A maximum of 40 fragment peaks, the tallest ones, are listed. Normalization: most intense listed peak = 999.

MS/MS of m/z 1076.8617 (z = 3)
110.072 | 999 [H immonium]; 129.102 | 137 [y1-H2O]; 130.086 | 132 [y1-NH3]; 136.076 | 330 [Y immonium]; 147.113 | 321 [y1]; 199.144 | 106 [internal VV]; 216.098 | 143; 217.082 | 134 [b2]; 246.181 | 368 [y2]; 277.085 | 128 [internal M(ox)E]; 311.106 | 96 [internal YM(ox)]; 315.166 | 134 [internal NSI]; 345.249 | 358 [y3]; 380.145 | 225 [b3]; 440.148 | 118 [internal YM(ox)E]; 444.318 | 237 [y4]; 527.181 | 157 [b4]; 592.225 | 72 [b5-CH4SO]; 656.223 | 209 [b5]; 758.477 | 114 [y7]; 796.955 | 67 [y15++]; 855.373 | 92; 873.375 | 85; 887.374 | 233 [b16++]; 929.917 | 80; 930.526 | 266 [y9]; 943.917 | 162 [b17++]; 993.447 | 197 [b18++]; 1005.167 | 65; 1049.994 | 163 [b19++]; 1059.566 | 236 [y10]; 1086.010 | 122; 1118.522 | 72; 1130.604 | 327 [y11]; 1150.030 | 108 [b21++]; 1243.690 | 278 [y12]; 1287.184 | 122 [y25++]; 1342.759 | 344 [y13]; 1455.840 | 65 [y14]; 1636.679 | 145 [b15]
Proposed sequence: TDYM(ox)EPVTHTESGTAHIVLAEGDNSIVVVK, confident
Molecular formula: C139H222N36O50S | Calculated mass: 3227.5656 Da | Precursor error: -0.7 ppm | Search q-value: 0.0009 | Protein: Ribokinase (rbsK, P36945) | Taxon: Bacillus subtilis | Observed mass: 3227.563 Da | Order not fixed by the main ion series: T1-D2, P6-A15, G22-D23, N24-I26

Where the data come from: The sample under study is from Bacillus subtilis subsp. subtilis str. 168. In-cell DSSO crosslinking, lysis, insoluble debris fraction, tryptic digestion, SCX enrichment/fractionation then peptide SEC; LC-MS/MS on Q Exactive HF with Ultimate 3000 UHPLC. Sample details: strain: 168; material: cell debris (insoluble fraction); treatment: in-cell crosslinking with DSSO; fraction: SCX 7, SEC 7. Digest: trypsin. Acquisition instrument: Q Exactive HF.